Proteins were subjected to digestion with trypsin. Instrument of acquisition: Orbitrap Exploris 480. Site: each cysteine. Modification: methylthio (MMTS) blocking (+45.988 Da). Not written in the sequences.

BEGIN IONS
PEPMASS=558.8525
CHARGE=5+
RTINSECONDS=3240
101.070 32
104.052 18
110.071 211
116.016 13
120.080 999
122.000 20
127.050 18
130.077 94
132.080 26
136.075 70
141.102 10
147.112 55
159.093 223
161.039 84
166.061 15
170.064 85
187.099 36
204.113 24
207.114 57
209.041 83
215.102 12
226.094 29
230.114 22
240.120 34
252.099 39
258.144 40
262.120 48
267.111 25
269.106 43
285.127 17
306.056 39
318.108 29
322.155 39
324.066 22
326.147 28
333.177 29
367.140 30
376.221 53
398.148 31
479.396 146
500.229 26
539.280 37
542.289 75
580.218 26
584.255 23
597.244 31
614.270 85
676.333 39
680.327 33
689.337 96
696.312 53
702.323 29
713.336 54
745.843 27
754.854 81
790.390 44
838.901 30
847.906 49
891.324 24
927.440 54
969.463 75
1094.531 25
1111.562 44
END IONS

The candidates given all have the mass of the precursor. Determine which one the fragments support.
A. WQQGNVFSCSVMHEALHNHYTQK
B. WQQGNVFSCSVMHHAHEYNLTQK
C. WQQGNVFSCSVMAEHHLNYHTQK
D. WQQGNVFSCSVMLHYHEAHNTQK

A, that is, WQQGNVFSCSVMHEALHNHYTQK. Matches among the b and y ions: 13 for A, 8 for B, 10 for C and 9 for D.

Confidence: 99%
Fragment matches: 120.080 -> immonium F | 159.093 -> immonium W | 110.071 -> immonium H | 689.337 -> y_11++ | 614.270 -> b_5+ | 754.854 -> y_12++ | 136.075 -> immonium Y | 147.112 -> y_1+ | 713.336 -> b_6+ | 927.440 -> y_7+ | 376.221 -> y_3+ | 696.312 -> b_6-NH3+ | 847.906 -> y_14++ | 790.390 -> y_6+ | 1111.562 -> y_9+ | 269.106 -> int. MH | 258.144 -> y_2-NH3+ | 676.333 -> y_5+ | 306.056 -> int. SCS-H2O | 539.280 -> y_4+ | 680.327 -> y_11-H2O++ | 101.070 -> immonium Q | 597.244 -> b_5-NH3+ | 398.148 -> int. MHE | 838.901 -> y_14-H2O++ | 745.843 -> y_12-H2O++ | 500.229 -> b_4+ | 1094.531 -> y_9-NH3+ | 267.111 -> int. HE | 324.066 -> int. SCS | 230.114 -> int. TQ | 104.052 -> immonium M